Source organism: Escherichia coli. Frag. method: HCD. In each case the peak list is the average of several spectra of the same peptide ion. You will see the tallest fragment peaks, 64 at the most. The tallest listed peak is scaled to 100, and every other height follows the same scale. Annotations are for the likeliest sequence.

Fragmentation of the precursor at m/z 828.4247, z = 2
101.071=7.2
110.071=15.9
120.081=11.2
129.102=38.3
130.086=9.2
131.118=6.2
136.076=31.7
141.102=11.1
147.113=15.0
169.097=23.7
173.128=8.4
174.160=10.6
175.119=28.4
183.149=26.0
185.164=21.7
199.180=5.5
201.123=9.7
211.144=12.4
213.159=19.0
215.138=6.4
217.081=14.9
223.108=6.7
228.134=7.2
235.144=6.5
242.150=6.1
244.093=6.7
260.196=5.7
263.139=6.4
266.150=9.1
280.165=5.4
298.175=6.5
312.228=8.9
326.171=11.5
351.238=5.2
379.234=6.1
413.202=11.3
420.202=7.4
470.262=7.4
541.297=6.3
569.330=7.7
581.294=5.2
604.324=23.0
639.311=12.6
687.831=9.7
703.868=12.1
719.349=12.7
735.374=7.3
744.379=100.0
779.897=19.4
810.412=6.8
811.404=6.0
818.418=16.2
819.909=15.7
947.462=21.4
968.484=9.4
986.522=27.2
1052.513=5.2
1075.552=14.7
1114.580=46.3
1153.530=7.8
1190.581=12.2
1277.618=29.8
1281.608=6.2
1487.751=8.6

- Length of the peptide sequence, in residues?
  Its length is 15 residues.

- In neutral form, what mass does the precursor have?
  By the relation M = (m/z − 1.00728) × 2, M is 1654.835 Da.

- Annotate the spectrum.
  y1 (175.12) | y3 (420.20) | y5 (604.32) | y6 (719.35) | y7 (818.42) | y8 (947.46) | y9 (1075.55) | y10 (1190.58) | y11 (1277.62) | y11++ (639.31) | y13 (1487.75) | y13++ (744.38) | y14++ (779.90) | b2 (169.10) | b3 (266.15) | b4 (379.23) | b6 (581.29) | y13-H2O++ (735.37) | a2 (141.10) | a4 (351.24) | precursor-NH3++ (819.91) | int(IS-CO) (173.13) | int(PI-CO) (183.15) | int(IS) (201.12) | int(PI) (211.14) | int(PIS-H2O) (280.17) | int(PIS) (298.18) | int(PISD) (413.20) | int(PISDK) (541.30)

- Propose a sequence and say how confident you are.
  #1 PAPISDKEVDAIMNR	secure, 99%

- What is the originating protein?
  Transcription termination/antitermination protein NusG (nusG, P0AFG0), residues 100 to 114.